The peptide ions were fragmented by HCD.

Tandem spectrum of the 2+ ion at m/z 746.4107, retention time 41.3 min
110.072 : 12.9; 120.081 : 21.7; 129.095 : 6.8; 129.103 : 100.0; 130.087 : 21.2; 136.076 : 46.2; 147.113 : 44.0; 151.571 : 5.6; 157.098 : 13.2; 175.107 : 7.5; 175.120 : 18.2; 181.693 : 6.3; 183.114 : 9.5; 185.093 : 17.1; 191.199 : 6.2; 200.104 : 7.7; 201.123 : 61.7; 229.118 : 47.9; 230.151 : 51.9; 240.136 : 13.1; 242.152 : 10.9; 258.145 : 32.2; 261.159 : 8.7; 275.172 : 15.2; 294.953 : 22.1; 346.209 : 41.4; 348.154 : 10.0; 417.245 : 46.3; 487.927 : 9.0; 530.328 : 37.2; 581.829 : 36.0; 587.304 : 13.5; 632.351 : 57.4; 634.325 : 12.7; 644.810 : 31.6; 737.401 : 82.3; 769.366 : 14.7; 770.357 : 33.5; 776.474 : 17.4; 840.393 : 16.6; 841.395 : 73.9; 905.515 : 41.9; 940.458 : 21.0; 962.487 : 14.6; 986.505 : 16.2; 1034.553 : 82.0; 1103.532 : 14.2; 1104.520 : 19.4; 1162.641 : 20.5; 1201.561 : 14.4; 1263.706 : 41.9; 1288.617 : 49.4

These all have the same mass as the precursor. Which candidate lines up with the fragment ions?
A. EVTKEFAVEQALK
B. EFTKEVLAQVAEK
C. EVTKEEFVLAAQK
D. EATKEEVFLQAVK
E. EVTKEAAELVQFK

C.

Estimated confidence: 99%
Peak labels:
* 129.103 = y1-18
* 737.401 = precursor-18^2
* 1034.553 = y9
* 201.123 = a2
* 632.351 = y11^2
* 230.151 = int(TK)
* 229.118 = b2
* 417.245 = y4
* 147.113 = y1
* 905.515 = y8
* 1263.706 = y11
* 346.209 = y3
* 530.328 = y5
* 581.829 = y10^2
* 258.145 = y2-17
* 120.081 = F immonium
* 130.087 = y1-17
* 1162.641 = y10
* 776.474 = y7
* 275.172 = y2
* 962.487 = b8
* 587.304 = b5
* 200.104 = int(AQ)